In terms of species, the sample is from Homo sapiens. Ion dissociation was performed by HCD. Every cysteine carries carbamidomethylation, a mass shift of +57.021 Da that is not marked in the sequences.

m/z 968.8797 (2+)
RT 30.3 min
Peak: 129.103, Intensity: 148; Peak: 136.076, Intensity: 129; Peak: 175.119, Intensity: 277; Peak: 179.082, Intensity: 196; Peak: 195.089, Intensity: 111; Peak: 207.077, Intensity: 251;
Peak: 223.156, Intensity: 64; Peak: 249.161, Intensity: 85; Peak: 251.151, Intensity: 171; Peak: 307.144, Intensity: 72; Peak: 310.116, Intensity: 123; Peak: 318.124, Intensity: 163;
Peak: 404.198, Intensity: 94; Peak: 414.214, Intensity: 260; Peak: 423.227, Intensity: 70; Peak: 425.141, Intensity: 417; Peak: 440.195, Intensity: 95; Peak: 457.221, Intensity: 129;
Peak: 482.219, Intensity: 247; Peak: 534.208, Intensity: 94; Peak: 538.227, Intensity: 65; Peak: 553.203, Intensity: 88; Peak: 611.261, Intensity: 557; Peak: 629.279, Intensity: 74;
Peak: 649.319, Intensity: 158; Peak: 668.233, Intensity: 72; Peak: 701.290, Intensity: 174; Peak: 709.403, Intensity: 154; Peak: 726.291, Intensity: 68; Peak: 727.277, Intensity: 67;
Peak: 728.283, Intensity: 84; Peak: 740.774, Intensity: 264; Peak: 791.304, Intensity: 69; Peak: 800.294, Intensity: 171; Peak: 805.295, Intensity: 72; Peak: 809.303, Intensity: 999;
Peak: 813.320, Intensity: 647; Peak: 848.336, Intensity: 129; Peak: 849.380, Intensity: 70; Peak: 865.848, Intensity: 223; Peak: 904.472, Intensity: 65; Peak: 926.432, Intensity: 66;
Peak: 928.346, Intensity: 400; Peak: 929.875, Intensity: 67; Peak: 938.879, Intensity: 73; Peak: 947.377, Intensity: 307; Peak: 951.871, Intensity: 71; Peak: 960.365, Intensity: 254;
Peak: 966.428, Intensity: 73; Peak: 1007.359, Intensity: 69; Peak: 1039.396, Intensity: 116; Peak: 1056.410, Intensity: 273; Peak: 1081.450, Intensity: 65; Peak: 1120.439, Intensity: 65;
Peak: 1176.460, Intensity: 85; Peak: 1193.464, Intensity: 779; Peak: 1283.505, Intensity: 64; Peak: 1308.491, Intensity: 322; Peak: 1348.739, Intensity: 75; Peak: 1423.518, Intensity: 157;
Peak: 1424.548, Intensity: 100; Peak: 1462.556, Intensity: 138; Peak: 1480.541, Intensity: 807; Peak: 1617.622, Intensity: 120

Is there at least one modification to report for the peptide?
Yes, it bears carbamylation on the N-terminus.

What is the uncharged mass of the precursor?
By the relation M = (m/z − 1.00728) × 2, M is 1935.745 Da.

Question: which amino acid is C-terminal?
Arginine, R.

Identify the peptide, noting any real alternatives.
[Carbamyl]-YLHGDDHQDSDEFCR
Probability: 99%
Alternatives: nothing close

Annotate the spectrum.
{"136.08": "imm. Y", "175.12": "y1", "179.08": "a1", "195.09": "internal-HG", "207.08": "b1", "223.16": "internal-LH-28", "251.15": "internal-LH", "310.12": "internal-HGD", "318.12": "y2-17", "425.14": "internal-HGDD", "457.22": "b3", "482.22": "y3", "611.26": "y4", "726.29": "y5", "740.77": "y12^2+", "800.29": "y13-18^2+", "809.30": "y13^2+", "813.32": "y6", "865.85": "y14^2+", "928.35": "y7", "960.37": "p-17^2+", "1056.41": "y8", "1193.46": "y9", "1308.49": "y10", "1423.52": "y11", "1480.54": "y12"}

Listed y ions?
y1, y3, y4, y5, y6, y7, y8, y9, y10, y11, y12, y13 and y14.

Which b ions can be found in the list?
b1 and b3.

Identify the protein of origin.
FAS-associated factor 2 (FAF2, Q96CS3), residues 176 to 190.

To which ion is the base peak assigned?
m/z 809.303 = y13^2+; the last 13 residues (HGDDHQDSDEFCR), charge 2+.